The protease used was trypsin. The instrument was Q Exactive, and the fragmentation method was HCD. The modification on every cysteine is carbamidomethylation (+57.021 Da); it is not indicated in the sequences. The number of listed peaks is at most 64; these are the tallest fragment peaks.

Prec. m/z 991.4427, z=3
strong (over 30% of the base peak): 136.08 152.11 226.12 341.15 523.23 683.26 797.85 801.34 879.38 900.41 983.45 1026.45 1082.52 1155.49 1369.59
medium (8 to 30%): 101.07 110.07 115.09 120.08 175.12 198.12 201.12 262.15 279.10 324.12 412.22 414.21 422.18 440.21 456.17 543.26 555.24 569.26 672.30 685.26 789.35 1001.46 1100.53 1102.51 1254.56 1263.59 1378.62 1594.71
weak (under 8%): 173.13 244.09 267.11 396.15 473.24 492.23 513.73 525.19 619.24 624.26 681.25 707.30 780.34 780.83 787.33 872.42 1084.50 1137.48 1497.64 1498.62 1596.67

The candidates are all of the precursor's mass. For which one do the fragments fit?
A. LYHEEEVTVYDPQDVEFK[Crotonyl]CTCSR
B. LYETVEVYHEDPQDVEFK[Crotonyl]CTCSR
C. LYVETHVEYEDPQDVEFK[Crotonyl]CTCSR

Candidate A.

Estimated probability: 99%
Fragment ions: 101.07 [imm. Q], 110.07 [imm. H], 120.08 [imm. F], 136.08 [imm. Y], 173.13 [internal VT-CO], 175.12 [y1], 198.12 [internal PQ-CO], 201.12 [internal VT], 226.12 [internal PQ], 244.09 [internal QD], 262.15 [y2], 267.11 [internal HE], 279.10 [internal YD], 341.15 [internal DPQ], 396.15 [internal HEE], 414.21 [b3], 422.18 [y3], 440.21 [internal PQDV], 456.17 [internal DPQD], 473.24 [internal EFK[Crotonyl]], 492.23 [b8-H2O++], 513.73 [y7++], 523.23 [y4], 543.26 [b4], 569.26 [internal PQDVE], 672.30 [b5], 683.26 [y5], 797.85 [y12++], 801.34 [b6], 872.42 [a7], 879.38 [y6], 900.41 [b7], 983.45 [b8-H2O], 1001.46 [b8], 1026.45 [y7], 1082.52 [b9-H2O], 1100.53 [b9], 1137.48 [y8-H2O], 1155.49 [y8], 1254.56 [y9], 1263.59 [b10], 1369.59 [y10], 1378.62 [b11], 1497.64 [y11], 1594.71 [y12]